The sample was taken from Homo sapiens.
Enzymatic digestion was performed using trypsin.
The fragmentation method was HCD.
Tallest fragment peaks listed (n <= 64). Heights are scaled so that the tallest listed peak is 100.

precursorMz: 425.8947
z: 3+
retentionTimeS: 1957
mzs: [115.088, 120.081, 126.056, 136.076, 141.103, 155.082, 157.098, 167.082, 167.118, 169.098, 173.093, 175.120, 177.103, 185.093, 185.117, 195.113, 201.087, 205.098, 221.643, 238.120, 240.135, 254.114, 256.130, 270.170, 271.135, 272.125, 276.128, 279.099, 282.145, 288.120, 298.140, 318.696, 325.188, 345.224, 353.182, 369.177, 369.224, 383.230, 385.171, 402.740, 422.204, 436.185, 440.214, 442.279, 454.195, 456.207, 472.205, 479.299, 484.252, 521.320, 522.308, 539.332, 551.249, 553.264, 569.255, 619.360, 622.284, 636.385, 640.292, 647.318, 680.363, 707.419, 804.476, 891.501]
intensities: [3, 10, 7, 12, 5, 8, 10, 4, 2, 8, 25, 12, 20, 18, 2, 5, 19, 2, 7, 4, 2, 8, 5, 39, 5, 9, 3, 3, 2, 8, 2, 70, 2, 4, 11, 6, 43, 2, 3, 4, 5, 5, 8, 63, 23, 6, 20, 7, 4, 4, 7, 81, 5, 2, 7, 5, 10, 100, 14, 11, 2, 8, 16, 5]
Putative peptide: AESPSPAPPPGLR
Chance of being right: 99%
Also possible: none
PTMs: none; Chemical formula: C56H90N16O18; Monoisotopic mass: 1274.6619 Da; Matched intensity: 80%; Backbone bonds with an ion: 10 of 12; Taxon: Homo sapiens; Measured neutral mass: 1274.662 Da
Fragment ions: 141.103 (int. PA-28); 155.082 (int. PG); 157.098 (int. SP-28); 167.082 (int. SP-18); 167.118 (int. PP-28); 169.098 (int. PA); 173.093 (a2); 175.120 (y1); 185.093 (int. SP); 195.113 (int. PP); 201.087 (b2); 221.643 (y4(2+)); 238.120 (int. SPA-18); 254.114 (int. SPS-18); 256.130 (int. SPA); 270.170 (y5(2+)); 272.125 (int. SPS); 282.145 (int. PSP); 288.120 (b3); 318.696 (y6(2+)); 345.224 (y3); 353.182 (int. PSPA); 369.177 (int. SPSP); 385.171 (b4); 402.740 (y8(2+)); 442.279 (y4); 454.195 (b5-18); 472.205 (b5); 522.308 (y5-17); 539.332 (y5); 551.249 (b6-18); 569.255 (b6); 619.360 (y6-17); 622.284 (b7-18); 636.385 (y6); 640.292 (b7); 707.419 (y7); 804.476 (y8); 891.501 (y9)